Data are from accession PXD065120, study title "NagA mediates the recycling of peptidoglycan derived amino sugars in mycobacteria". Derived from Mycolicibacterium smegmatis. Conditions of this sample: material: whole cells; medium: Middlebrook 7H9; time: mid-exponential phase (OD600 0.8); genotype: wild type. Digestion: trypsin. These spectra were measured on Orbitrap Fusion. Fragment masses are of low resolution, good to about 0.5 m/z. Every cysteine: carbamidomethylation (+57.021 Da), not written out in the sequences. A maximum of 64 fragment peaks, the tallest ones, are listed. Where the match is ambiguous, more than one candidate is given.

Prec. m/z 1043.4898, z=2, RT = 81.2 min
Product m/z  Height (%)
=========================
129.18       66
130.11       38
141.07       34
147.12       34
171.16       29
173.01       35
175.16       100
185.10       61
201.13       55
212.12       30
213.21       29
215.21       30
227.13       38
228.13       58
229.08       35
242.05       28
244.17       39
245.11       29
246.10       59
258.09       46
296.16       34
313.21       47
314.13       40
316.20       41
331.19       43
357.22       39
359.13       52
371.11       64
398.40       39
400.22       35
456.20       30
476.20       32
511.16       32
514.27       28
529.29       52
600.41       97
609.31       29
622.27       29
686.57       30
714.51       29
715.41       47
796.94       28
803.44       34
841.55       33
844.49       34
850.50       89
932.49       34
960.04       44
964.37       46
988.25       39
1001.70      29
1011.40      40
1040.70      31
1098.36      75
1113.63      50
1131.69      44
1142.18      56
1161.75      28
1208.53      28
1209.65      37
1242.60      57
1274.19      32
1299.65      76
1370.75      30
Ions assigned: {"y1 +R": 175.16, "y5": 529.29, "y6 +A": 600.41, "y7 +D": 715.41, "y11": 1242.60, "y11^2": 622.27, "y12 +G": 1299.65, "y13 +A": 1370.75, "b4": 359.13, "b3-18 or y2-18": 228.13, "b3 or y2": 246.10, "y8 or b9": 844.49}
Interpretation: GSTLIDEAGPWDEDAPSVAR (very strong)
PTMs: none | Monoisotopic mass: 2084.9651 Da | Mass error: -0.0 ppm | Matched intensity: 25% | Bond coverage: 8 of 19 | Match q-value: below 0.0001 | Protein: amidase (MSMEI_2437, I7FBM2)